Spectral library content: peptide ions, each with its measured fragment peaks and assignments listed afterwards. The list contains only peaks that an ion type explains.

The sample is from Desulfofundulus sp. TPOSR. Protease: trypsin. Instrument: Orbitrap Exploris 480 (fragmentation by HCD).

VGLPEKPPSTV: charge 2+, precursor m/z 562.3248
102.06 0.04 (imm(E))
118.09 0.03 (y1+)
129.10 0.16 (a2+)
157.10 0.11 (b2+)
199.11 0.04 (internal-PE-CO)
201.12 0.05 (y2-H2O+)
219.14 0.06 (y2+)
227.10 0.07 (internal-PE)
270.18 0.07 (b3+)
355.20 0.07 (internal-PEK)
383.20 0.02 (internal-PPST)
418.73 0.06 (y8-H2O++)
427.74 1.00 (y8++)
452.25 0.02 (internal-PEKP)
484.28 0.03 (y9++)
500.27 0.56 (y5+)
628.37 0.13 (y6+)
757.42 0.10 (y7+)
854.47 0.66 (y8+)
Chance of being right: 99%